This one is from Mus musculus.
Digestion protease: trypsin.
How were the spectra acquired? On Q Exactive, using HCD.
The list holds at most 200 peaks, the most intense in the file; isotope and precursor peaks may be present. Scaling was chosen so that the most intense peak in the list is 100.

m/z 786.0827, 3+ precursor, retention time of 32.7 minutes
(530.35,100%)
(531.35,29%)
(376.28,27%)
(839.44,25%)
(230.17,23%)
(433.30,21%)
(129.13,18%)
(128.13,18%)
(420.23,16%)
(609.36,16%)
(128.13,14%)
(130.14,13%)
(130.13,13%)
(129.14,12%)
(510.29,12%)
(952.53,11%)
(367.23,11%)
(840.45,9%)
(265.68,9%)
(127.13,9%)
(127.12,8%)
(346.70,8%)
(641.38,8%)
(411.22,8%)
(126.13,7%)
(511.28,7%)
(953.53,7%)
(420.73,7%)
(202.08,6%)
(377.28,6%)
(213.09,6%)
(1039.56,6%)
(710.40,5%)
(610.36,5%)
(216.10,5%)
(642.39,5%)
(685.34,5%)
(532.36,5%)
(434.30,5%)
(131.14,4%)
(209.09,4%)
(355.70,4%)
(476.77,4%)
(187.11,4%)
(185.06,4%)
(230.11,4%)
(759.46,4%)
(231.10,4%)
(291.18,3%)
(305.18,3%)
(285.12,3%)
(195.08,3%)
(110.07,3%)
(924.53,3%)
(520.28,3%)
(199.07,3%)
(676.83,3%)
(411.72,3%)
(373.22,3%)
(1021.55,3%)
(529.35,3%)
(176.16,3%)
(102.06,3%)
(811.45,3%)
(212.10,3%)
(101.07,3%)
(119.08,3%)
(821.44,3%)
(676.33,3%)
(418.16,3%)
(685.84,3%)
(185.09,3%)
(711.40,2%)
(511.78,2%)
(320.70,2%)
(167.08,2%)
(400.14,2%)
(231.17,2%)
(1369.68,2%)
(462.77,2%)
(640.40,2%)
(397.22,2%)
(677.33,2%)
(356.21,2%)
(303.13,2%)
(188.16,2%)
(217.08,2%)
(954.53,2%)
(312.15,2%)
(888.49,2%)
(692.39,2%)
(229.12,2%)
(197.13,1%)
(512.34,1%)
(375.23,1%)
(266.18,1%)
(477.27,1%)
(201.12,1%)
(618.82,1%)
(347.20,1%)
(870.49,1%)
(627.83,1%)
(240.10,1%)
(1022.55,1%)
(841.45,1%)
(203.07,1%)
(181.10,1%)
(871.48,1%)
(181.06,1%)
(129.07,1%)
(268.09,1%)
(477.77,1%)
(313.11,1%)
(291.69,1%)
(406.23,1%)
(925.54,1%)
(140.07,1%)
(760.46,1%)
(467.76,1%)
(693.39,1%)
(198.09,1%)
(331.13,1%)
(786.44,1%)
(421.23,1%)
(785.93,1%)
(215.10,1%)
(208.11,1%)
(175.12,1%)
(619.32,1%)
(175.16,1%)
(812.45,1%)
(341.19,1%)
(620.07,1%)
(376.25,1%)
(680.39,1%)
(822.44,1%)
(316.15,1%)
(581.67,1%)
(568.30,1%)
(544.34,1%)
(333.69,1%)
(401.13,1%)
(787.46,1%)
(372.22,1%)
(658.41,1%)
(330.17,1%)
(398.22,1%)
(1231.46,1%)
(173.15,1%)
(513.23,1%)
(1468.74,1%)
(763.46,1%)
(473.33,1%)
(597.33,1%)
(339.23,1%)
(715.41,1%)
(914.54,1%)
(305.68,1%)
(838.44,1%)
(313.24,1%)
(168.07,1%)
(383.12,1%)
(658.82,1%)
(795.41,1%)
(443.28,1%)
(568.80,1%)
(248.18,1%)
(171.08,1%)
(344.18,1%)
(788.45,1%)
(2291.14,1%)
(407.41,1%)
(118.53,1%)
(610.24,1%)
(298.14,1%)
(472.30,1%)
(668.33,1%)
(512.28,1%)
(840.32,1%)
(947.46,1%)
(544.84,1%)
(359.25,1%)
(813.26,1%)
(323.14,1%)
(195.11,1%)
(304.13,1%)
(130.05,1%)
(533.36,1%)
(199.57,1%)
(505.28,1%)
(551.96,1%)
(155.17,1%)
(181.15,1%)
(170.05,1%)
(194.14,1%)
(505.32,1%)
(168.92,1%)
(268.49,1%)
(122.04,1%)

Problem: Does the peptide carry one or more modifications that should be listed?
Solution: Yes, it has a TMT 6/10/11-plex tag on the N-terminus, methylation on E2 and a TMT 6/10/11-plex tag on K17.

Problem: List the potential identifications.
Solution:
1. (+229.16)-HE(+14.02)VTEISNTDVETQPGK(+229.16) | 90%

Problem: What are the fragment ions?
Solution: 530.35 -> y3; 531.35 -> y3 iso1; 376.28 -> y1; 839.44 -> b5; 230.17 -> cleaved tag; 433.30 -> y2; 129.13 -> reporter ion; 128.13 -> reporter ion; 420.23 -> b5^2+; 609.36 -> b3; 128.13 -> reporter ion; 130.14 -> reporter ion; 130.13 -> reporter ion; 129.14 -> reporter ion; 510.29 -> b2; 952.53 -> b6; 367.23 -> b1; 840.45 -> b5 iso1; 265.68 -> y3^2+; 127.13 -> reporter ion; 127.12 -> reporter ion; 346.70 -> b4-H2O^2+; 641.38 -> y4-NH3; 411.22 -> b5-H2O^2+; 126.13 -> reporter ion; 511.28 -> b7-H2O^2+; 953.53 -> b6 iso1; 420.73 -> b5^2+ iso1; 202.08 -> int SN; 377.28 -> y1 iso1; 213.09 -> int TE-H2O; 1039.56 -> b7; 710.40 -> b4; 610.36 -> b3 iso1; 216.10 -> int NT; 642.39 -> y4-NH3 iso1; 685.34 -> b10^2+; 532.36 -> y3 iso2; 434.30 -> y2 iso1; 131.14 -> reporter ion; 355.70 -> b4^2+; 476.77 -> b6^2+; 187.11 -> int DV-CO; 230.11 -> int TQ; 759.46 -> y5; 231.10 -> int TE; 305.18 -> b3^2+; 285.12 -> int SNT-H2O; 110.07 -> imm. H; 924.53 -> a6; 520.28 -> b7^2+; 199.07 -> int TD-H2O; 676.83 -> b10-NH3^2+; 411.72 -> b5-H2O^2+ iso1; 1021.55 -> b7-H2O; 102.06 -> imm. E; 811.45 -> a5; 212.10 -> int TQ-H2O; 101.07 -> imm. Q; 821.44 -> b5-H2O; 676.33 -> b10-H2O^2+; 418.16 -> int SNTD; 685.84 -> b10^2+ iso1; 711.40 -> b4 iso1; 231.17 -> cleaved tag iso1; 1369.68 -> b10; 640.40 -> y4-H2O; 677.33 -> b10-NH3^2+ iso1; 356.21 -> b4^2+ iso1; 303.13 -> int SNT; 217.08 -> int TD; 954.53 -> b6 iso2; 312.15 -> int VTE-H2O; 888.49 -> y6; 692.39 -> b4-H2O; 229.12 -> int VE; 512.34 -> y3-H2O; 266.18 -> y3^2+ iso1; 477.27 -> b6^2+ iso1; 201.12 -> int VT; 618.82 -> b9-H2O^2+; 347.20 -> b4-H2O^2+ iso1; 870.49 -> y6-H2O; 627.83 -> b9^2+; 1022.55 -> b7-H2O iso1; 841.45 -> b5 iso2; 871.48 -> y6-NH3; 477.77 -> b6^2+ iso2; 313.11 -> int NTD-H2O; 925.54 -> a6 iso1; 760.46 -> y5 iso1; 467.76 -> b6-H2O^2+; 693.39 -> b4-H2O iso1; 198.09 -> int NT-H2O; 331.13 -> int NTD; 421.23 -> b5^2+ iso2; 215.10 -> int DV; 619.32 -> b9-H2O^2+ iso1; 812.45 -> a5 iso1; 822.44 -> b5-H2O iso1; 316.15 -> int TDV; 568.30 -> b8-H2O^2+; 658.41 -> y4; 330.17 -> int VTE; 1468.74 -> b11; 339.23 -> a1; 305.68 -> b3^2+ iso1; 568.80 -> b8-H2O^2+ iso1; 344.18 -> int E(+14.02)VT; 298.14 -> int TDV-H2O; 359.25 -> y1-NH3; 304.13 -> int SNT iso1; 533.36 -> y3 iso3

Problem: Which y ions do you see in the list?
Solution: y1, y2, y3, y4, y5 and y6.

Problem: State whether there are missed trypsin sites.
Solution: The peptide contains none.

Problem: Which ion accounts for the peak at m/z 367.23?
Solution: It is b1 at m/z 367.23: the first residue (H), charge 1+.

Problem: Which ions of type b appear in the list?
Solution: b1, b2, b3, b4, b5, b6, b7, b9, b10 and b11.